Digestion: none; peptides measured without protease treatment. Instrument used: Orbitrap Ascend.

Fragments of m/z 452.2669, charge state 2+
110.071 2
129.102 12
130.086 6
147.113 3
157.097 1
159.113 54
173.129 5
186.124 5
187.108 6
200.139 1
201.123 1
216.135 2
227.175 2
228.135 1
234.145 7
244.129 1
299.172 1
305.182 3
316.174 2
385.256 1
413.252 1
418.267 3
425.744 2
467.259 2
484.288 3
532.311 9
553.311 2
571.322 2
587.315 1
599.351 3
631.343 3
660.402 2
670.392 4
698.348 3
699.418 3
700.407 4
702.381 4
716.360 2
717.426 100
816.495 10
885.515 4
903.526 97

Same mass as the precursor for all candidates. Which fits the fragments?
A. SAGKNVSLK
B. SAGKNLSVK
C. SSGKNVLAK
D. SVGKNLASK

SVGKNLASK, choice D. Looking at matched b and y ions, we get 2 for A, 3 for B, 2 for C and 12 for D.

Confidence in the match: near certain
Fragment assignments: y1-H2O = 129.102 | y1-NH3 = 130.086 | y1 = 147.113 | int. VG = 157.097 | a2 = 159.113 | int. GK = 186.124 | b2 = 187.108 | int. NL-CO = 200.139 | y4-NH3++ = 201.123 | a3 = 216.135 | int. NL = 228.135 | y2 = 234.145 | b3 = 244.129 | int. NLA = 299.172 | y3 = 305.182 | int. GKNL = 413.252 | y4 = 418.267 | y5 = 532.311 | b6 = 599.351 | y6 = 660.402 | b7 = 670.392 | y7-H2O = 699.418 | y7 = 717.426 | y8 = 816.495 | precursor = 903.526